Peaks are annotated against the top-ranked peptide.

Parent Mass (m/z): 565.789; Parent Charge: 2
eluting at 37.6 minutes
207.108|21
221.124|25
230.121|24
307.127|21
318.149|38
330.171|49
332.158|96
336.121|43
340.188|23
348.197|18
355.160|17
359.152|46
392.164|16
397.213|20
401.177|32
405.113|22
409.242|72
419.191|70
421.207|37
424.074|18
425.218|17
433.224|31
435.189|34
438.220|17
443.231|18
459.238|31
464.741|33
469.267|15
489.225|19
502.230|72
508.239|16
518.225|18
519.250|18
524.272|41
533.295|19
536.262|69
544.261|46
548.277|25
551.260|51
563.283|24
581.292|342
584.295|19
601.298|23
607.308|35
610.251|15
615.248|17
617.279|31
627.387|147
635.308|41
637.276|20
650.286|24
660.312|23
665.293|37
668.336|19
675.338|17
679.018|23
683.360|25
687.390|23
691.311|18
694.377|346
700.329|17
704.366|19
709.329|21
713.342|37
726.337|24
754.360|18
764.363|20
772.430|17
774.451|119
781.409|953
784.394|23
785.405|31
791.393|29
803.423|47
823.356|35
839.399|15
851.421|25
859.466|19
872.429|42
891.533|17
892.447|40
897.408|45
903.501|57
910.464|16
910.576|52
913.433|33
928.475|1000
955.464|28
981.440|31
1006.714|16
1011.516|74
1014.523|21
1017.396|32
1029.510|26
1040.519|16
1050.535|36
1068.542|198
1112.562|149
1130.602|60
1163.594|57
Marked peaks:
* 409.242 = y(3) +YVK
* 524.272 = y(4) +D
* 581.292 = y(5) +G
* 694.377 = y(6) +L
* 781.409 = y(7) +S
* 928.475 = y(8) +F
* 464.741 = y(8)++
* 607.308 = b(6)
* 563.283 = y(5)-H2O
* 910.464 = y(8)-H2O
* 1011.516 = y(9)-H2O
* 332.158 = b(3)-H2O
* 419.191 = b(4)-H2O
* 336.121 = internal GDY
* 435.189 = internal GDYV
Best match: TTFSLGDYVK, near certain, 99%
Calculated mass: 1129.5655 Da | Bonds covered: 6 of 9 | Neutral mass: 1129.563 Da

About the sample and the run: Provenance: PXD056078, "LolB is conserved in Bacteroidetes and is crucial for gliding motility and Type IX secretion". Taxon: Flavobacterium johnsoniae. Enzymatic digestion was performed using trypsin. Instrument for these spectra: timsTOF Pro.